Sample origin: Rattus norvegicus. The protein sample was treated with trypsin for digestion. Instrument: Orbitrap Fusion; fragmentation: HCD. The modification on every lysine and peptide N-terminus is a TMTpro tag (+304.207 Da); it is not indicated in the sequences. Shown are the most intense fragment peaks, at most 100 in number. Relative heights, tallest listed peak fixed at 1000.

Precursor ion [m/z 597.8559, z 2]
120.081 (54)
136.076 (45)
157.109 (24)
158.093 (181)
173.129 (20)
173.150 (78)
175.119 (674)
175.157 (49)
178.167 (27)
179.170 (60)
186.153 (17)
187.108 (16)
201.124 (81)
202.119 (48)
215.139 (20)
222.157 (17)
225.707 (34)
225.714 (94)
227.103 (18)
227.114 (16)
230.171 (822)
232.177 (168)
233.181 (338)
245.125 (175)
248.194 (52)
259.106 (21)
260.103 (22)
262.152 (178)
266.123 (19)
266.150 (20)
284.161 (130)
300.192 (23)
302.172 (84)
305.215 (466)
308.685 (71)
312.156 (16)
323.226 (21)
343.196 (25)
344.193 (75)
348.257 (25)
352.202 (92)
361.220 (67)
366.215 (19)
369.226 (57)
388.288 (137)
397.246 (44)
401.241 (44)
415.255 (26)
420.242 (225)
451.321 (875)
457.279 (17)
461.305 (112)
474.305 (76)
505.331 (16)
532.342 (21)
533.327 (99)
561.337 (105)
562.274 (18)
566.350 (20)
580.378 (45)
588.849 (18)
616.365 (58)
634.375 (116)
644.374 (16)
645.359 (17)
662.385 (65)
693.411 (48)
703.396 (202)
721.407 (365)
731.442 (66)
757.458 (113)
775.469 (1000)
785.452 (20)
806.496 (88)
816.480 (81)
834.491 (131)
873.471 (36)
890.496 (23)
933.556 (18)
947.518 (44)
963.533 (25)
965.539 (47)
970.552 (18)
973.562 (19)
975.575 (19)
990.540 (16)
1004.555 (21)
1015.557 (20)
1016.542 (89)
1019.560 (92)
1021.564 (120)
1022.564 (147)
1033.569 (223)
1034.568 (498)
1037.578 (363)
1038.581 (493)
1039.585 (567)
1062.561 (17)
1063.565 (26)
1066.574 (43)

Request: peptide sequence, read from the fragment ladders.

The precursor appears at m/z 597.8559 with charge 2+; its neutral mass is 1193.697 Da.

y series, read from the C-terminus, beginning at water plus a proton (19.018):
y1 175.119: +156.101 = R
y2 262.152: +87.033 = S
y3 361.220: +99.068 = V
y4 474.305: +113.085 = L/I
y5 561.337: +87.032 = S
y6 662.385: +101.048 = T
y7 775.469: +113.084 = L/I
Remainder from the last y ion to MH+: 419.24 = D with the terminal +304.21

The b ladder begins at 1.007 (a proton) and is read from the N-terminus:
b1 420.242: +419.235 = D with the terminal +304.21
b2 533.327: +113.085 = L/I
b3 634.375: +101.048 = T
b4 721.407: +87.032 = S
b5 834.491: +113.084 = L/I
b6 933.556: +99.065 = V
From the final b ion to the full peptide (MH+, water subtracted): 243.14 = a gap that fits R + S (order open)

Result: DLTSLVSR, 1193.694 Da (calculated). The steps do not tell L from I, so the letters chosen there are not shown by the ladders.

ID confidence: secure
Ions assigned: 157.109: y1-H2O; 158.093: y1-NH3; 175.119: y1; 245.125: y2-NH3; 262.152: y2; 284.161: internal LTS-H2O; 300.192: internal SLV; 302.172: internal LTS; 305.215: whole tag; 344.193: y3-NH3; 361.220: y3; 401.241: internal TSLV; 415.255: internal LTSL; 420.242: b1; 457.279: y4-NH3; 474.305: y4; 505.331: a2; 533.327: b2; 561.337: y5; 588.849: p-H2O++; 616.365: b3-H2O; 634.375: b3; 644.374: y6-H2O; 645.359: y6-NH3; 662.385: y6; 693.411: a4; 703.396: b4-H2O; 721.407: b4; 757.458: y7-H2O; 775.469: y7; 806.496: a5; 816.480: b5-H2O; 834.491: b5; 933.556: b6